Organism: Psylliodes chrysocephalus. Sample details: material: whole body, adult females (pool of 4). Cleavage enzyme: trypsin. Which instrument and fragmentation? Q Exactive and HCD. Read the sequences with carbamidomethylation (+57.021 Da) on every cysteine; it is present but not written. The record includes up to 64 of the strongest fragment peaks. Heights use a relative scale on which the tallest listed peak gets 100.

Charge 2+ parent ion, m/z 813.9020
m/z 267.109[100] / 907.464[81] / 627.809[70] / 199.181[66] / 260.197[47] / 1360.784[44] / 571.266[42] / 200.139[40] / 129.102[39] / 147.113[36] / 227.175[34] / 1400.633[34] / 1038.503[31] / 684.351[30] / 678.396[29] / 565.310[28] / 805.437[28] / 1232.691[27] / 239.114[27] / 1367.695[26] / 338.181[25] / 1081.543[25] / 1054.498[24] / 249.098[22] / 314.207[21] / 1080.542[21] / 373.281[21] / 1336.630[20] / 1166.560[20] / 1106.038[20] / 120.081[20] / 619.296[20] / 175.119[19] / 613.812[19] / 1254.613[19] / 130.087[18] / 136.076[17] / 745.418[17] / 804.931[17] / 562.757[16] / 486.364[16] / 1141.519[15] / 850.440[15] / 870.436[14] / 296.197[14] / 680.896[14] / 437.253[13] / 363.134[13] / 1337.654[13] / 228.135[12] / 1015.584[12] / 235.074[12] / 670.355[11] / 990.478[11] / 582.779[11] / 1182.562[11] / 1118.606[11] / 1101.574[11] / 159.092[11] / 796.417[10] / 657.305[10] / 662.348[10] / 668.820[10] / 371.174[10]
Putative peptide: IISMQM[Oxidation]GGDLGAVYR
Estimated confidence: 55%
Other possibilities: IISM[Oxidation]QMGGDLGAVYR, 40%
The site of the modification is ambiguous.
From protein: arginine kinase (PSYICH_LOCUS4145, A0A9P0CNS8) | Position in protein: 230-244 | Taxon: Psylliodes chrysocephalus | Measured neutral mass: 1625.789 Da
Peak assignments (top candidate): 136.076 imm Y | 175.119 y1 | 199.181 a2 | 227.175 b2 | 228.135 GAV internal | 296.197 b3-H2O | 314.207 b3 | 338.181 y2 | 437.253 y3 | 565.310 y5 | 582.779 y11-H2O++ | 657.305 y12++ | 678.396 y6 | 850.440 y8 | 907.464 y9 | 1054.498 y10 | 1182.562 y11 | 1336.630 y13-CH4SO | 1400.633 y13
Probably mixed in: HEKNENFLELLIK, charge 2, m/z 813.95; its peaks: 147.113 y1 | 260.197 y2 | 267.109 b2 | 373.281 y3 | 486.364 y4 | 1232.691 y10 | 1254.613 b10 | 1360.784 y11 | 1367.695 b11